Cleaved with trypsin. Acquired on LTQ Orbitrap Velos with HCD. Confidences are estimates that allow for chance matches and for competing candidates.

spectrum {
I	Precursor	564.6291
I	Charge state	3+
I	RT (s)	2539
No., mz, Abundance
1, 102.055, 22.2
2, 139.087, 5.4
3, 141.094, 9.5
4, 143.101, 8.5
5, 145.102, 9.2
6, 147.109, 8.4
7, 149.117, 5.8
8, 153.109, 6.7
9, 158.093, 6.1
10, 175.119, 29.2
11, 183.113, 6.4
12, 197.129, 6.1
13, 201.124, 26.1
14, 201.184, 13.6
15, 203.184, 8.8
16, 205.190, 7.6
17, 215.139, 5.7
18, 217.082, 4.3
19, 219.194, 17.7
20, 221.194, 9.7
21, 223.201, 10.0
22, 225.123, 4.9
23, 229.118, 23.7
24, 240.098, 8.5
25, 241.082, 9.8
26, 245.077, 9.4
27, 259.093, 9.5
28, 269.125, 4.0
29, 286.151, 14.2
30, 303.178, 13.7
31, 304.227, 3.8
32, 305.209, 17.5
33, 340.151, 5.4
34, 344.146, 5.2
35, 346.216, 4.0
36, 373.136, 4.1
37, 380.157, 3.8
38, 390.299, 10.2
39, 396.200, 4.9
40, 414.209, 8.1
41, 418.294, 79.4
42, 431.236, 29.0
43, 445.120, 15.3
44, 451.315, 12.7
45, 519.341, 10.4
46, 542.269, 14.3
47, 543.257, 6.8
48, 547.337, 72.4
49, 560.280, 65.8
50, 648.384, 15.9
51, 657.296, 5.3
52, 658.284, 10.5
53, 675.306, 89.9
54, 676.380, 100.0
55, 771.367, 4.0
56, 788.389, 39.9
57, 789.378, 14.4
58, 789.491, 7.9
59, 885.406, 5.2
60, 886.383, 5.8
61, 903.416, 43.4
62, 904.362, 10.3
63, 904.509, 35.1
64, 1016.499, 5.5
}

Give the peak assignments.
y(1) +R 175.119 | y(2) +Q 303.178 | y(3) +Q 431.236 | y(4) +E 560.280 | y(5) +D 675.306 | y(6) +L 788.389 | y(7) +D 903.416 | y(8) +L 1016.499 | b(1) +(+304.21)-L 418.294 | b(2) +E 547.337 | b(3) +E 676.380 | y(1)-17 158.093 | y(2)-17 286.151 | y(3)-17 414.209 | y(4)-18 542.269 | y(4)-17 543.257 | y(5)-18 657.296 | y(5)-17 658.284 | y(6)-17 771.367 | y(7)-18 885.406 | y(7)-17 886.383 | a(1) 390.299 | a(2) 519.341 | a(3) 648.384 | int(LD-28) 201.124 | int(DE-28) 217.082 | int(LD) 229.118 | int(EE-18) 241.082 | int(DE) 245.077 | int(EE) 259.093 | int(DLD) 344.146 | int(DEQ) 373.136 | E immonium 102.055 | intact tag 305.209

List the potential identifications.
(+304.21)-LEELDLDEQQR (almost certain)

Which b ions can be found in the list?
b1, b2 and b3.

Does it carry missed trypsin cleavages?
No.

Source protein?
Dual specificity mitogen-activated protein kinase kinase 2 (Map2k2, P36506, Rattus norvegicus), residues 41 to 51.

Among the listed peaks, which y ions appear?
y1, y2, y3, y4, y5, y6, y7 and y8.